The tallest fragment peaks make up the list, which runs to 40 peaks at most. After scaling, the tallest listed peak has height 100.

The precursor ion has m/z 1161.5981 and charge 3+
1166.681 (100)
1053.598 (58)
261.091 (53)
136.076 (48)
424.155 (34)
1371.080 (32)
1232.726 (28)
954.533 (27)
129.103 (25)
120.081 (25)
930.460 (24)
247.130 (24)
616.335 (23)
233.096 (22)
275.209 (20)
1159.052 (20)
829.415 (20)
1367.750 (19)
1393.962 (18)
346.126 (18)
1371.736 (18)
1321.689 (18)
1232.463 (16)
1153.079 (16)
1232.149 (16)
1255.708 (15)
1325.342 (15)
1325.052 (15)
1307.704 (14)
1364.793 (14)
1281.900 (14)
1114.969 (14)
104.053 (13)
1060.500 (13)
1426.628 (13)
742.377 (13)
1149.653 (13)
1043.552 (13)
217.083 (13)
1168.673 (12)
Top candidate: KIIENENLVIPTPMTMDELEELTSKYGFLD (confidence 90%)
PTMs: none
Error: +13.7 ppm
Backbone bonds with an ion: 9 of 29
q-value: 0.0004
Protein: Nitrogenase iron protein (nifH, P0CW57)
Protein positions: 246-275
Precursor neutral mass: 3481.772 Da
Residues the ladder does not order: K1-L8, P11-T12, P13-E21, K25-F28, L29-D30
Fragment ions: 104.053 imm(M), 120.081 imm(F), 136.076 imm(Y), 233.096 internal MT, 247.130 y2, 742.377 y6, 829.415 y7, 930.460 y8, 954.533 b8, 1043.552 y9, 1053.598 b9, 1149.653 b10-17, 1159.052 y20^2, 1166.681 b10, 1364.793 b12

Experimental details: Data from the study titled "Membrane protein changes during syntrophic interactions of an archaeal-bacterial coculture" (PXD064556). The study's record names Nitratidesulfovibrio vulgaris str. Hildenborough and Methanococcus maripaludis S2. Digestion enzyme: trypsin. Data were collected with HCD fragmentation on Orbitrap Exploris 480.